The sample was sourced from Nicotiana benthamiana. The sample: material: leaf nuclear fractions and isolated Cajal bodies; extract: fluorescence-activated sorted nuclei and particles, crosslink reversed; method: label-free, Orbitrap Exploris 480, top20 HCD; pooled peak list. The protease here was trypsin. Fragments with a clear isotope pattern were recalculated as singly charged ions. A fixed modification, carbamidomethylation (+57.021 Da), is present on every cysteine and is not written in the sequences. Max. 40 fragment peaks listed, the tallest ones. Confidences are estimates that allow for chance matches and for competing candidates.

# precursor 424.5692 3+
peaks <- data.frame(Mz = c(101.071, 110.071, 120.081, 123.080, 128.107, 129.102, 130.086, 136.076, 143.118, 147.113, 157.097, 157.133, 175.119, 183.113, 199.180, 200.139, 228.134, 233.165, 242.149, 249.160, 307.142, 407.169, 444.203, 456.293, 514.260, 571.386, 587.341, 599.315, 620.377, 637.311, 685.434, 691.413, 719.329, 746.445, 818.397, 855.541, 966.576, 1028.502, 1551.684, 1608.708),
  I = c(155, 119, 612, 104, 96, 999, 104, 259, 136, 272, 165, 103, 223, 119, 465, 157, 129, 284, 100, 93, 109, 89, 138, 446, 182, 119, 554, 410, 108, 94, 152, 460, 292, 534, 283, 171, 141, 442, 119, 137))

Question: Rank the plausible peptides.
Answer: LIQVVFQHCK (almost certain, 99%)

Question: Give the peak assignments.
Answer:
| m/z | ion |
|---|---|
| 101.071 | immonium Q |
| 110.071 | immonium H |
| 120.081 | immonium F |
| 129.102 | y1-18 |
| 130.086 | y1-17 |
| 147.113 | y1 |
| 199.180 | a2 |
| 307.142 | y2 |
| 444.203 | y3 |
| 719.329 | y5 |
| 818.397 | y6 |
| 1028.502 | y8-17 |